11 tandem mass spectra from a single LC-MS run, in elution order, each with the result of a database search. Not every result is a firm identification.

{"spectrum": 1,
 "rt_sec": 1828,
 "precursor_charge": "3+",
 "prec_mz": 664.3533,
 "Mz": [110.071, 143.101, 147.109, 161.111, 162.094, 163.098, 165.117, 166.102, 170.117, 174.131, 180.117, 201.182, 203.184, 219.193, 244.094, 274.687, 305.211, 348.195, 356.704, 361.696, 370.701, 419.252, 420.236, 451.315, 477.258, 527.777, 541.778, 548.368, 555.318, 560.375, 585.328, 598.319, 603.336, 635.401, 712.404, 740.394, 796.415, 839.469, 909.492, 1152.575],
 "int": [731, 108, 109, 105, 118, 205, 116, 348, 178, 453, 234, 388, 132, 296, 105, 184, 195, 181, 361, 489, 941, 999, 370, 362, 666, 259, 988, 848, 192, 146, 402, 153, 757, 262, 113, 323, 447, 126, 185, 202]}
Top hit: [+304.2054]-NPSHVNELC[+58.0055]SPK[+304.2054] - fairly high, 90%
Assigned peaks: 419.25 = b1, 541.78 = b7²⁺, 370.70 = b4²⁺, 548.37 = y2, 603.34 = b3, 110.07 = immonium H, 477.26 = b6²⁺, 361.70 = b4-H2O²⁺, 796.42 = y4, 585.33 = b3-H2O, 420.24 = b5²⁺, 451.32 = y1, 740.39 = b4, 635.40 = y3, 1152.58 = y7, 305.21 = tag ion, 909.49 = y5, 274.69 = y2²⁺, 598.32 = b8²⁺, 839.47 = b5, 712.40 = a4, 244.09 = int(NE)

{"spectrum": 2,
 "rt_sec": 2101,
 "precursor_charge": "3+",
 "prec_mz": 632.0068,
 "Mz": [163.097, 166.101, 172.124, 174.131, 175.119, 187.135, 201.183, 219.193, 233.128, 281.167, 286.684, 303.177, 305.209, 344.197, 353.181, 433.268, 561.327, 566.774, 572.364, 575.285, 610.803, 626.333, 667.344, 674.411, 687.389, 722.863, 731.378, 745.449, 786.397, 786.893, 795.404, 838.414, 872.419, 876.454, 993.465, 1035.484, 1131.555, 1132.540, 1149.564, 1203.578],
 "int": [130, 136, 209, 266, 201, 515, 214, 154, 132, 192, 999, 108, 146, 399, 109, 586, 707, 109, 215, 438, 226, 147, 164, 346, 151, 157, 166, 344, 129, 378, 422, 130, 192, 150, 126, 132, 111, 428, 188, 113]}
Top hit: [iTRAQ8plex]-QQLAPYSDDLRQR - high, 99%
Modified residues: an iTRAQ 8-plex tag on the N-terminus | Calculated monoisotopic mass: 1893.0011 Da | Mass error: -1.3 ppm | Residues the ladder does not order: P5-D8, L10-R11
Assigned peaks: 286.68 = y4²⁺, 561.33 = b2, 433.27 = b1, 575.29 = y9²⁺, 1132.54 = y9-NH3, 344.20 = y5²⁺, 674.41 = b3, 745.45 = b4, 610.80 = y10²⁺, 572.36 = y4, 175.12 = y1, 872.42 = y7-NH3, 1149.56 = y9, 731.38 = y12²⁺, 667.34 = y11²⁺, 722.86 = y12-NH3²⁺, 687.39 = y5, 626.33 = prec-NH3³⁺, 305.21 = tag ion, 1035.48 = y8-NH3, 1203.58 = y10-NH3, 1131.56 = y9-H2O, 566.77 = y9-NH3²⁺, 303.18 = y2

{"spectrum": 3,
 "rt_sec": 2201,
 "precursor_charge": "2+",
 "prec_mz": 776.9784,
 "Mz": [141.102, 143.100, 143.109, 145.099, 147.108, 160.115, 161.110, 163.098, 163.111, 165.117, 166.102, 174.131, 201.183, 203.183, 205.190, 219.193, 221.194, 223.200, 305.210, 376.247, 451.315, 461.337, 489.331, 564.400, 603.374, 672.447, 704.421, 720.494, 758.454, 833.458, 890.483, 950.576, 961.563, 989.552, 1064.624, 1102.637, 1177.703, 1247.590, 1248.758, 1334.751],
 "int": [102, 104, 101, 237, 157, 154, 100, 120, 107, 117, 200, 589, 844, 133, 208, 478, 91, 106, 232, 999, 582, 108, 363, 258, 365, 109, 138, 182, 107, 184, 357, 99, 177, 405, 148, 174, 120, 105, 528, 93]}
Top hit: [iTRAQ8plex]-ALNTEGVLK[iTRAQ8plex] - high, 99%
Modified residues: an iTRAQ 8-plex tag on the N-terminus and an iTRAQ 8-plex tag on K9 | Calculated monoisotopic mass: 1551.9446 Da | Mass error: -1.5 ppm | Residues the ladder does not order: none
Assigned peaks: 376.25 = b1, 451.32 = y1, 989.55 = b7, 603.37 = b3, 489.33 = b2, 890.48 = b6, 564.40 = y2, 305.21 = tag ion, 833.46 = b5, 720.49 = y4, 961.56 = a7, 1102.64 = b8, 1064.62 = y7, 704.42 = b4, 1177.70 = y8, 461.34 = a2, 950.58 = y6

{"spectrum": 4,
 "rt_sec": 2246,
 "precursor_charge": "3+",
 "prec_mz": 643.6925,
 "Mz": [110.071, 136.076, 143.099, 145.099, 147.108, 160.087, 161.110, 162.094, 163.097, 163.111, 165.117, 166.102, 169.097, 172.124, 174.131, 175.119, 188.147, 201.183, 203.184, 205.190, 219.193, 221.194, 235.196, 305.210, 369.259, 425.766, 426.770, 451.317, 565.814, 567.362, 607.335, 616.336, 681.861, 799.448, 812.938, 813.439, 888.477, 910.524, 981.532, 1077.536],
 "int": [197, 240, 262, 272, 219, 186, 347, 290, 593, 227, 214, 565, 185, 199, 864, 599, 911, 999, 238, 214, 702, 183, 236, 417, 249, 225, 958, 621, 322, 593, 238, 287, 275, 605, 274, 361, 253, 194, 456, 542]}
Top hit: [iTRAQ8plex]-GQLSESLPAYQK[iTRAQ8plex] - low, 55%; else [iTRAQ8plex]-M[Oxidation]RPRSGGRPGAPGRR via the M+1 peak - very low, 15%
The evidence is split between these peptides.
Assigned peaks (top candidate): 451.32 = y1, 888.48 = b6-H2O, 136.08 = immonium Y, 910.52 = y5

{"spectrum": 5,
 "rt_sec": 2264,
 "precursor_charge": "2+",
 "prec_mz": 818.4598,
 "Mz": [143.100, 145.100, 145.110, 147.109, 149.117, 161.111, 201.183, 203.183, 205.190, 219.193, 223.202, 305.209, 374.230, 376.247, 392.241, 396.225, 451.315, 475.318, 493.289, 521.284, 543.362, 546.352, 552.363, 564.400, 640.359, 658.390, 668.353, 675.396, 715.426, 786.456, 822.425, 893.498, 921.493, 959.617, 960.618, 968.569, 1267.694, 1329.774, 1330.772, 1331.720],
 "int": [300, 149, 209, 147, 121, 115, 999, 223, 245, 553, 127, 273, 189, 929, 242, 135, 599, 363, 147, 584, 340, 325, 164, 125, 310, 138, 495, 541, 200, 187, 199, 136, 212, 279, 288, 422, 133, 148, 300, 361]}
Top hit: [iTRAQ8plex]-SEFPGVYTK[iTRAQ8plex] - high, 99%
Modified residues: an iTRAQ 8-plex tag on the N-terminus and an iTRAQ 8-plex tag on K9 | Calculated monoisotopic mass: 1634.9129 Da | Mass error: -4.8 ppm | Residues the ladder does not order: P4-G5
Assigned peaks: 451.32 = y1, 521.28 = b2, 668.35 = b3, 968.57 = y6, 640.36 = a3, 305.21 = tag ion, 392.24 = b1, 921.49 = b6, 715.43 = y3, 822.43 = b5, 552.36 = y2, 493.29 = a2, 893.50 = a6

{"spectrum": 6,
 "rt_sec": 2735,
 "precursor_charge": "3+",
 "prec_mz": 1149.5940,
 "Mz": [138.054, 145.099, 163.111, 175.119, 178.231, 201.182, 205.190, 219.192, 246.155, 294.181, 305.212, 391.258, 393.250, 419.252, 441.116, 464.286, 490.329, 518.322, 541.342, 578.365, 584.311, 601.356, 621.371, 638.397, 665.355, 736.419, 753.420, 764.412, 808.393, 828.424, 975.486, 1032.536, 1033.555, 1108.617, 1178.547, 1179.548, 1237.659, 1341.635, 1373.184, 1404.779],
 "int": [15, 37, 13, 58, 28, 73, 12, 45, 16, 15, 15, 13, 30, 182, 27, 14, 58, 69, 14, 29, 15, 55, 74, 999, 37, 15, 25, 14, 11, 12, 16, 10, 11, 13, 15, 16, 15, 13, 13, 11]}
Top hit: [iTRAQ8plex]-NVM[Oxidation]YFGGNSDASTIK[iTRAQ8plex]ENQIDPPVVAR - fairly high, 90%
Modified residues: an iTRAQ 8-plex tag on the N-terminus, oxidation on M3 and an iTRAQ 8-plex tag on K15 | Calculated monoisotopic mass: 3445.7761 Da | Mass error: -4.6 ppm | Residues the ladder does not order: G6-K15, N17-I19, P22-V24
Assigned peaks: 638.40 = y6, 419.25 = b1, 621.37 = y6-NH3, 518.32 = b2, 175.12 = y1, 490.33 = a2, 601.36 = b3-CH4SO, 665.36 = b3, 393.25 = int(PPVV), 753.42 = y7, 246.16 = y2, 975.49 = b5, 294.18 = int(PPV), 305.21 = tag ion, 1237.66 = y11, 541.34 = y5, 464.29 = int(PPVVA), 1108.62 = y10, 391.26 = a1, 1341.64 = b10-CH4SO, 828.42 = b4

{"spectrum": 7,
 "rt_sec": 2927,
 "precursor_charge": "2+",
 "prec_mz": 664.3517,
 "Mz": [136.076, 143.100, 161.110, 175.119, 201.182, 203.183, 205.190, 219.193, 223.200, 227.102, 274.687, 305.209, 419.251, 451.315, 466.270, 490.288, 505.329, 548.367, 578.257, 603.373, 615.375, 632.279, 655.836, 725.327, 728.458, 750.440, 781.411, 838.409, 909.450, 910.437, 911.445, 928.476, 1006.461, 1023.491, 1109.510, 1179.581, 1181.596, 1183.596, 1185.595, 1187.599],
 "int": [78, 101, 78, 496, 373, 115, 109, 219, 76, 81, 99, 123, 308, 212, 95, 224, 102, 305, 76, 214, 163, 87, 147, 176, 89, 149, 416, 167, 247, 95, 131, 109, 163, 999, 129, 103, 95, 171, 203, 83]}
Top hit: [+304.2054]-NALFC[+58.0055]LER - fairly high, 90%
Assigned peaks: 175.12 = y1, 419.25 = b1, 909.45 = y7, 490.29 = b2, 603.37 = b3, 725.33 = y5, 838.41 = y6, 750.44 = b4, 655.84 = prec-NH3²⁺, 911.45 = b5, 305.21 = tag ion, 578.26 = y4

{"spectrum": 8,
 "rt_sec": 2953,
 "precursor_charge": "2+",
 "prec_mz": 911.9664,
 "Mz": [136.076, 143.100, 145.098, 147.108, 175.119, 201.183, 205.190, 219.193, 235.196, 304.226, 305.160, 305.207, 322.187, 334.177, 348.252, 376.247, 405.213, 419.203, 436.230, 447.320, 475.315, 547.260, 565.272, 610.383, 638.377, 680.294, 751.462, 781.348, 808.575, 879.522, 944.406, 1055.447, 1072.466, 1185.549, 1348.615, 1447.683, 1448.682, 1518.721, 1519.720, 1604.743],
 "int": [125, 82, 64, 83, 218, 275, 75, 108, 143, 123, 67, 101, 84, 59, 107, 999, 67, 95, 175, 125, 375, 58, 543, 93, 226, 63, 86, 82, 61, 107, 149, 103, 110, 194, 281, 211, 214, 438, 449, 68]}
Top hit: [iTRAQ8plex]-AVYLQYTDENFR - high, 99%
Modified residues: an iTRAQ 8-plex tag on the N-terminus | Calculated monoisotopic mass: 1821.9204 Da | Mass error: -1.2 ppm | Residues the ladder does not order: none
Assigned peaks: 376.25 = b1, 565.27 = y4, 475.32 = b2, 1348.62 = y10, 638.38 = b3, 175.12 = y1, 1448.68 = y11+i, 1447.68 = y11, 1185.55 = y9, 436.23 = y3, 944.41 = y7, 447.32 = a2, 136.08 = immonium Y, 1072.47 = y8, 348.25 = a1, 879.52 = b5, 1055.45 = y8-NH3, 419.20 = y3-NH3, 610.38 = a3, 751.46 = b4, 322.19 = y2, 781.35 = y6, 305.16 = y2-NH3, 405.21 = int(YLQ), 680.29 = y5, 547.26 = y4-H2O

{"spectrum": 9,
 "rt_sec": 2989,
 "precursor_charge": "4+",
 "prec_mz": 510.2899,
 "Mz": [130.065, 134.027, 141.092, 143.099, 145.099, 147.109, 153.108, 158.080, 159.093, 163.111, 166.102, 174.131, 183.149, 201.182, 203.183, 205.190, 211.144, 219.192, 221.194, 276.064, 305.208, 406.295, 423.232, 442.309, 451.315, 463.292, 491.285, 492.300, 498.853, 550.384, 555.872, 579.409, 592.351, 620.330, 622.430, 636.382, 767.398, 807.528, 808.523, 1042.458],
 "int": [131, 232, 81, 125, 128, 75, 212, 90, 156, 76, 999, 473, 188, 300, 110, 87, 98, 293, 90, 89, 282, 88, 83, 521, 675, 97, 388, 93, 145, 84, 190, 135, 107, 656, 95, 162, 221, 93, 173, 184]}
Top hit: [+304.2054]-WEFC[+58.0055]NLK[+304.2054]K[+304.2054] - fairly high, 90%
Assigned peaks: 451.32 = y1, 620.33 = b2, 442.31 = y2²⁺, 491.29 = b1, 305.21 = tag ion, 767.40 = b3, 555.87 = y4²⁺, 1042.46 = b5, 636.38 = y5²⁺, 159.09 = immonium W, 498.85 = y3²⁺, 463.29 = a1, 276.06 = int(C[+58.0055]N)

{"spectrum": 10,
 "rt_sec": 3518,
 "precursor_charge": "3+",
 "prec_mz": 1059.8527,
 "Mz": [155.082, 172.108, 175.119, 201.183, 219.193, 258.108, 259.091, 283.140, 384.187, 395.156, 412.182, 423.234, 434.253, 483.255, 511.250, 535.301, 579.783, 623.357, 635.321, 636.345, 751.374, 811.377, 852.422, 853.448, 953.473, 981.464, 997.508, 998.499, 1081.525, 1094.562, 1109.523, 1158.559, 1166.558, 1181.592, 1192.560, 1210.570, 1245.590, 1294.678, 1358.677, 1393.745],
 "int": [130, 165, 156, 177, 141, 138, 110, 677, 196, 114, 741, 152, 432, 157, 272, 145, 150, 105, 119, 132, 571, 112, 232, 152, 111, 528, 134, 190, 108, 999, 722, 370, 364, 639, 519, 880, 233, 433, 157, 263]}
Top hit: [iTRAQ8plex]-ETTDTEQTPGQEVVLSPGSFM[Oxidation]SITFR - fairly high, 95%; else [iTRAQ8plex]-ETTDTEQTPGQEVVLSP[Oxidation]GSFMSITFR - very low, 5%
The fragments leave the site open.
Modified residues: an iTRAQ 8-plex tag on the N-terminus and oxidation on M21 | Calculated monoisotopic mass: 3176.5490 Da | Mass error: -4.0 ppm | Residues the ladder does not order: P9-V14, P17-I23, T24-F25
Assigned peaks (top candidate): 1094.56 = y10-CH4SO, 1210.57 = b8, 412.18 = int(PGQE), 1109.52 = b7, 283.14 = int(PGQ), 1181.59 = y11-CH4SO, 751.37 = b4, 981.46 = b6, 1192.56 = b8-H2O, 1294.68 = y12-CH4SO, 434.25 = b1, 1158.56 = y10, 511.25 = int(PGQEV), 1393.75 = y13-CH4SO, 1245.59 = y11, 852.42 = b5, 384.19 = int(QTPG), 1358.68 = y12, 175.12 = y1, 423.23 = y3, 853.45 = y7-CH4SO, 579.78 = y10²⁺, 535.30 = b2, 258.11 = int(EQ), 997.51 = y9-CH4SO, 636.35 = b3, 155.08 = int(PG), 953.47 = a6, 1081.53 = a7

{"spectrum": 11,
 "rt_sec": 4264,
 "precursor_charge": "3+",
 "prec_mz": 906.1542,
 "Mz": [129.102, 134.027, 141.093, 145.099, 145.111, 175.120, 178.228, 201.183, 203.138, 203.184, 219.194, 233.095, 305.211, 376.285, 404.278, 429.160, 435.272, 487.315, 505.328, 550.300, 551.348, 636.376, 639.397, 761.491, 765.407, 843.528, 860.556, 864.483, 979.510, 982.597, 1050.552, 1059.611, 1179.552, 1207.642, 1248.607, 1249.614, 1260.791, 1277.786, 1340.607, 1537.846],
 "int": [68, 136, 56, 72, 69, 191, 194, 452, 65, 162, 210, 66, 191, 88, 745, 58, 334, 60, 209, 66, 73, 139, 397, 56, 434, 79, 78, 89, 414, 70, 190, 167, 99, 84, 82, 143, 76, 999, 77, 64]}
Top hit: [+304.2054]-VTMEVDAEC[+58.0055]VPVVK[+304.2054]DFIR - fairly high, 90%
Assigned peaks: 1277.79 = y8, 404.28 = b1, 765.41 = b4, 979.51 = b6, 639.40 = y8²⁺, 435.27 = y3, 505.33 = b2, 175.12 = y1, 305.21 = tag ion, 1050.55 = b7, 636.38 = b3, 864.48 = b5, 376.29 = a1, 843.53 = int(PVVK[+304.2054]D), 1340.61 = b9, 982.60 = y5, 233.10 = int(TM), 550.30 = y4, 1537.85 = y10, 487.32 = b2-H2O

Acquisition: The analysed material came from Bos taurus. The study examines how infection with the liver fluke Fasciola gigantica changes the serum proteome of water buffaloes, in search of diagnostic biomarkers. Infected and mock-infected buffaloes were sampled at 3, 42 and 70 days post-infection, and pooled serum samples were compared by iTRAQ 8-plex labelling. Selected proteins were then validated by PRM. Digest: trypsin. The peptide ions were fragmented by HCD; the mass spectrometer was LTQ Orbitrap.